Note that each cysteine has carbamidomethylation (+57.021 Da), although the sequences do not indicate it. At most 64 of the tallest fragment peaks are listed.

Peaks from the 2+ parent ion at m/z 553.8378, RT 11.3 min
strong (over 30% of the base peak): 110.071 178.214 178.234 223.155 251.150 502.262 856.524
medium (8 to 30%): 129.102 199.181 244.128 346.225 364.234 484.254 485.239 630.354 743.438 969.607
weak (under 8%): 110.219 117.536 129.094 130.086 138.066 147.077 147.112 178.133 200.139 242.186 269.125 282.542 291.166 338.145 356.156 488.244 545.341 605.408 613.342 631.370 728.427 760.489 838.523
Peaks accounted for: 110.071 imm. H, 129.102 y1-H2O, 130.086 y1-NH3, 147.112 y1, 223.155 a2, 242.186 int. LK, 251.150 b2, 269.125 int. PNG, 291.166 y3, 346.225 b3-H2O, 356.156 int. PNGS, 364.234 b3, 484.254 y5-H2O, 485.239 y5-NH3, 502.262 y5, 605.408 b5, 630.354 y6, 743.438 y7, 856.524 y8, 969.607 y9
Sequence: HLILKPNGSK, 99%
Mods: none
Calculated monoisotopic mass: 1105.6608 Da
Precursor mass error: +0.2 ppm
Share of listed intensity explained: 65%
Order not shown by the fragments: P6-N7, G8-S9

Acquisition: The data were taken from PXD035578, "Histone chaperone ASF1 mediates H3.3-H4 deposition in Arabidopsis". Sample species: Arabidopsis thaliana. The study asks whether the Arabidopsis histone chaperone ASF1 works with the HIRA (H3.3) or CAF-1 (H3.1) deposition pathway. Immunoprecipitation-mass spectrometry of tagged ASF1A and ASF1B from inflorescences identified interacting proteins, alongside genetic, chromatin and transcriptomic analyses of asf1 mutants. Sample conditions: strain: Col-0; method: IP-MS, 140 min gradient, Orbitrap. Cleaved with trypsin. Fragmentation technique: HCD.